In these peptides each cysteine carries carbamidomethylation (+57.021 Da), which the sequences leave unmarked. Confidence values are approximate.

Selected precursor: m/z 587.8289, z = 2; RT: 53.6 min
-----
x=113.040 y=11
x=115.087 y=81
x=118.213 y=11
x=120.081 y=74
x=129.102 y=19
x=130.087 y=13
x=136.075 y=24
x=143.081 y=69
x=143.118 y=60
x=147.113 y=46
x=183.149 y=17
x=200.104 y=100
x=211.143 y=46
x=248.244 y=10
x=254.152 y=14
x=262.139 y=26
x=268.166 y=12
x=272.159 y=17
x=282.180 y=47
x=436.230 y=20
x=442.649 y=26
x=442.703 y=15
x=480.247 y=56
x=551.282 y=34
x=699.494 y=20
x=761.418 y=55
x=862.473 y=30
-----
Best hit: AAGLTPLAFAN(+0.98)K
Reliability: very high
Modifications: deamidation on N11
Calculated mass: 1173.6394 Da
Error: +3.3 ppm
Cleavages seen: 8 of 11
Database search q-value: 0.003
Protein: Multiple sugar transport system substrate-binding protein (HMPREF9195_01391, A0AA87NRL8)
Protein positions: 185-196
Stretches of unproven order: P6-L7, F9-A10
Annotation:
115.087 a2
120.081 imm F
129.102 y1-H2O
130.087 y1-NH3
143.081 b2
147.113 y1
183.149 internal-PL-CO
200.104 b3
211.143 internal-PL
254.152 internal-GLT-H2O
262.139 y2
272.159 internal-GLT
282.180 internal-PLA
480.247 y4
551.282 y5
761.418 y7
862.473 y8

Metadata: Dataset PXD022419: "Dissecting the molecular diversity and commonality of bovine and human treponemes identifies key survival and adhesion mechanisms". Conditions of this sample: material: cell pellet. Digestion: trypsin. Mass spectrometer used: Q Exactive.